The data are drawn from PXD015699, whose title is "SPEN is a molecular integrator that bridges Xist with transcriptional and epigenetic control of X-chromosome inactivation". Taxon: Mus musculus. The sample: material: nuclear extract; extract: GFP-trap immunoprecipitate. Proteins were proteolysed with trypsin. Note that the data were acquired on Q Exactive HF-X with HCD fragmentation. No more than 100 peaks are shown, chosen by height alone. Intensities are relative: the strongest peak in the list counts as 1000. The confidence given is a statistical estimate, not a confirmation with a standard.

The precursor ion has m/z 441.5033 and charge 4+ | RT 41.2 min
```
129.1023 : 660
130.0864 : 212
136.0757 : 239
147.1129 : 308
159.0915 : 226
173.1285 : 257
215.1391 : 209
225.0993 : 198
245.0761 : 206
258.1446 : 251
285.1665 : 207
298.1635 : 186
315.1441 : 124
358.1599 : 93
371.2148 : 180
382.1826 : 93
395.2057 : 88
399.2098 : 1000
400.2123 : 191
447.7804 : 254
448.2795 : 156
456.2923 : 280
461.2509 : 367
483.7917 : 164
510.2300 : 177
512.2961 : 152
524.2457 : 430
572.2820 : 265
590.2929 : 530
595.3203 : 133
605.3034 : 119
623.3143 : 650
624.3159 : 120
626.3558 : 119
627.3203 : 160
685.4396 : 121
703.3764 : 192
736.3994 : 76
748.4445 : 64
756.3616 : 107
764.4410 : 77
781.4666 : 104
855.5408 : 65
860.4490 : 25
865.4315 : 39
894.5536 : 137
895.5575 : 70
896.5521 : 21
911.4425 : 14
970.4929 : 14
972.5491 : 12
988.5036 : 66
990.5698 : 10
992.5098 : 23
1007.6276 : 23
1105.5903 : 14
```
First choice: RQNLDEILQQHKLK
Confidence: 99%
Mods: none
Molecular formula: C76H131N25O23
Precursor mass error: -0.5 ppm
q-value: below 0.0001
Protein: Nuclear receptor corepressor 2 (Ncor2, Q9WU42)
Taxon: Mus musculus
Interpreted peaks: [(129.10, "y1-H2O"), (130.09, "y1-NH3"), (147.11, "y1"), (285.17, "b2"), (358.16, "int. LDE"), (371.21, "a3"), (382.18, "b3-NH3"), (399.21, "b3"), (400.21, "b3 isotope"), (447.78, "y7^2"), (448.28, "y7^2 isotope"), (512.30, "b4"), (626.36, "y10^2"), (627.32, "b5"), (756.36, "b6"), (764.44, "y6-NH3"), (781.47, "y6"), (894.55, "y7"), (895.56, "y7 isotope"), (1007.63, "y8")]